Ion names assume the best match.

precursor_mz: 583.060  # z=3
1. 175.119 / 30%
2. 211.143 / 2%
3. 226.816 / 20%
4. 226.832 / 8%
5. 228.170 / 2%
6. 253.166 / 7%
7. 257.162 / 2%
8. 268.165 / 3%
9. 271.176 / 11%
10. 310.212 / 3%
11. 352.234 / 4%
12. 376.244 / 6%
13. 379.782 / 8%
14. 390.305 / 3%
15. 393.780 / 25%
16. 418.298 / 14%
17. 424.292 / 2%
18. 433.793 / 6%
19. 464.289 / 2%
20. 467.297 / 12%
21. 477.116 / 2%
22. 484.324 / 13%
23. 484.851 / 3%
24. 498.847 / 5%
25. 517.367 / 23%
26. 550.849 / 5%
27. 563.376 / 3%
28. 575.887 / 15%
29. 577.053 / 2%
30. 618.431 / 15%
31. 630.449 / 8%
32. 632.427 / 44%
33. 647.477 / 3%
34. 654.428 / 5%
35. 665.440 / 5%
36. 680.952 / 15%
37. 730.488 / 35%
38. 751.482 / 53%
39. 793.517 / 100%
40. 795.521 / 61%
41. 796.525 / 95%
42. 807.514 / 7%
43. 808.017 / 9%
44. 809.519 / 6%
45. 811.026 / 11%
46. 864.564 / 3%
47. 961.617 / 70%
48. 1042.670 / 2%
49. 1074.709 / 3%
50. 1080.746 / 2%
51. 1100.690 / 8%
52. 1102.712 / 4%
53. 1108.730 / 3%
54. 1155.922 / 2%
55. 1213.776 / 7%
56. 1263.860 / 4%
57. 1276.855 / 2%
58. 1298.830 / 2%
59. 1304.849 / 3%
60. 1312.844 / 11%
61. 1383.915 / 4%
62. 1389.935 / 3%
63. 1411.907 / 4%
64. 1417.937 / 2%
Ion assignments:
- 175.119: y(1) +R
- 484.324: y(4) +PVI
- 654.428: y(6) +GL
- 751.482: y(7) +P
- 376.244: y(7)^2+
- 864.564: y(8) +L
- 961.617: y(9) +P
- 665.440: y(12)^2+ +VIR
- 418.298: b(1) +[+304.2071]-I
- 517.367: b(2) +V
- 630.449: b(3) +I
- 393.780: b(4)^2+ +R
- 498.847: b(6)^2+ +PL
- 575.887: b(8)^2+ +PG
- 632.427: b(9)^2+ +L
- 680.952: b(10)^2+ +P
- 730.488: b(11)^2+ +V
- 271.176: y(2)-17
- 467.297: y(4)-17
- 1100.690: y(10)-17
- 550.849: y(10)-17^2+
- 1213.776: y(11)-17
- 1312.844: y(12)-17
- 433.793: b(5)-17^2+
- 390.305: a(1)
- 577.053: precursor-18^3+
- 211.143: PL internal
- 268.165: LPG internal
- 310.212: LPV internal
- 464.289: PGLPV internal
What it could be:
#1 [+304.2071]-IVIRPLPGLPVIR (confident, 99%)
Mods: a TMTpro tag on the N-terminus
Molecular formula: C77[13C]7H148N20[15N]2O17
Monoisotopic mass: 1746.1568 Da
Intensity explained: 52%
Backbone bonds with an ion: 12 of 12
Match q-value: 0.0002

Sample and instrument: The sample was digested using trypsin. These spectra were measured on Orbitrap Fusion Lumos.